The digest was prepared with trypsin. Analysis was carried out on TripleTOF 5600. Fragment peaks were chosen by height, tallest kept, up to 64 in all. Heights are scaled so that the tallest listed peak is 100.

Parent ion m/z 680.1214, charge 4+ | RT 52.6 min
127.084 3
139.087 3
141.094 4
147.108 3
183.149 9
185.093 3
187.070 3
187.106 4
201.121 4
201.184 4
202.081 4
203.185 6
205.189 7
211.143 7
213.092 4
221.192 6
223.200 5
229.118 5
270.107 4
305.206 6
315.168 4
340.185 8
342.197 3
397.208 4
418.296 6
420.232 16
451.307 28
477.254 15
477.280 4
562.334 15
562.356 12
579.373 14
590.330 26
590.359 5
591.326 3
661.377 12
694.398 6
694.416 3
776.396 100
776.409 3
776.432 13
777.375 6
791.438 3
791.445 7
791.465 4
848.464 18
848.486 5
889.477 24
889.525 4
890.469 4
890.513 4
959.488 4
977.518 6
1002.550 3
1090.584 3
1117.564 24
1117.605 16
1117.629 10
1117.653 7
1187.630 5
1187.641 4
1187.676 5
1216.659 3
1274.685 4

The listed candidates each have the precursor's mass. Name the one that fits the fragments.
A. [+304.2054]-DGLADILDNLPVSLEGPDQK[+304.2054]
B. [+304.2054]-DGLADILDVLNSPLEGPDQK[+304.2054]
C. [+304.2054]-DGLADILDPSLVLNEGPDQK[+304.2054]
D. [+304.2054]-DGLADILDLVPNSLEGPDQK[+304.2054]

(B)

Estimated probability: 99%
Annotation:
451.307  y1
590.330  b3
889.477  b6
1117.605  b8
420.232  b1
477.254  b2
579.373  y2
562.356  a3
661.377  b4
340.185  internal PLE
694.398  y3
977.518  y6
848.486  y5
959.488  y6-H2O
270.107  internal GPD
1187.641  y8
1274.685  y9
791.465  y4
397.208  internal PLEG
1002.550  b7
1216.659  b9
1090.584  y7
776.409  b5
342.197  internal DIL